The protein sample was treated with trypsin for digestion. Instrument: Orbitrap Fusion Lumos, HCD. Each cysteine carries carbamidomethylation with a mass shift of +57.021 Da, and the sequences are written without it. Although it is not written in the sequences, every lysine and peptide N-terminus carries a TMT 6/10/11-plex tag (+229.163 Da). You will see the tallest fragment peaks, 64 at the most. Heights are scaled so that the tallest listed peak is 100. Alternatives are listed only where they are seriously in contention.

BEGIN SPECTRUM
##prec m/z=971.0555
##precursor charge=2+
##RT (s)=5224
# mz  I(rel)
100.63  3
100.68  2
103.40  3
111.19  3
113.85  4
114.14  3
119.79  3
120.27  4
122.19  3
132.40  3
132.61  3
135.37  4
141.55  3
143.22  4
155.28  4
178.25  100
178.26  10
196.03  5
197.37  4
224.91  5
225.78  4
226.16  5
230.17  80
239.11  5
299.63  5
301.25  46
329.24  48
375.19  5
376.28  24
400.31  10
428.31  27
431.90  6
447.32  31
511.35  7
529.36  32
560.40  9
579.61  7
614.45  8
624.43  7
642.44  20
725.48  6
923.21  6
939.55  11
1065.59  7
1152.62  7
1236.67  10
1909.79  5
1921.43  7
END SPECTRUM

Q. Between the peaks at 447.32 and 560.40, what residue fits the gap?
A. The gap comes to 113.08. The residue that fits is leucine or isoleucine (L/I), residue mass 113.08.

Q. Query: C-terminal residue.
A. Lysine [K].

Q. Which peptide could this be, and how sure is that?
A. {"VVTLM[+15.9949]SNNYNIAK": "secure"}

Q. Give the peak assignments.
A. whole tag 230.17, b1 329.24, a1 301.25, b3 529.36, y2 447.32, b2 428.31, y1 376.28, b4 642.44, a2 400.31, y3 560.40, a4 614.45, b4-H2O 624.43, y7 1065.59, b3-H2O 511.35, b5-CH4SO 725.48

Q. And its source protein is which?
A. Alanine dehydrogenase (Dhaf_2068, B8FRW7), residues 215 to 227.

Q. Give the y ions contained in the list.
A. y1, y2, y3 and y7.

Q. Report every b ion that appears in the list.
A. b1, b2, b3 and b4.

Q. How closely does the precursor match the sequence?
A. The error is +8.1 ppm relative to the theoretical m/z of 971.0476.